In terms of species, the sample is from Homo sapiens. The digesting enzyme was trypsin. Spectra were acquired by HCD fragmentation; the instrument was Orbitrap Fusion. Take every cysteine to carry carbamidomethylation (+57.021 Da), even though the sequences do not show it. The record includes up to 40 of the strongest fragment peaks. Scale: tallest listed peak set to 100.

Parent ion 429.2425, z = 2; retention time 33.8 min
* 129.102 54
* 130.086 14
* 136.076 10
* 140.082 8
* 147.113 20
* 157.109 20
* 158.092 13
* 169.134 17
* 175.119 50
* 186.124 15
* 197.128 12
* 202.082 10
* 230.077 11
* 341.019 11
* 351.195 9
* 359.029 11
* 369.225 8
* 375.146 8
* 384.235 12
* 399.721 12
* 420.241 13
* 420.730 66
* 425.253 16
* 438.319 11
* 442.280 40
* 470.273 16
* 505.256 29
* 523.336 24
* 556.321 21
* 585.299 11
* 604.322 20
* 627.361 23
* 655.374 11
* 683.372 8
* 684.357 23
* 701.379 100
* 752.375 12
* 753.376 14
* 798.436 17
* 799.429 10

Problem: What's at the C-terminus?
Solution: R, that is, arginine.

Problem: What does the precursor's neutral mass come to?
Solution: The value is 856.470 Da, the product of (m/z − 1.00728) and 2.

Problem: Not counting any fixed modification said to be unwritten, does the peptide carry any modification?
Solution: None to report.

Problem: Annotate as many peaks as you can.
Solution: {"y1": 175.119, "y4": 505.256, "y5": 604.322, "y6": 701.379, "y6^2+": 351.195, "b5": 523.336, "b6": 683.372, "y1-H2O": 157.109, "y1-NH3": 158.092, "y3-NH3": 375.146, "y6-NH3": 684.357, "a6": 655.374, "precursor-H2O^2+": 420.241, "precursor-NH3^2+": 420.730, "int PV-CO": 169.134, "int PV": 197.128}

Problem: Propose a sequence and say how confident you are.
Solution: RPVLGCR
Certainty: 0.99

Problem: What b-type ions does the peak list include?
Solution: b5 and b6.

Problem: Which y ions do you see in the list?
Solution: y1, y4, y5 and y6.

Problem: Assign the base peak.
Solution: m/z 701.379 is assigned as y6, that is, the last 6 residues (PVLGCR), charge 1+.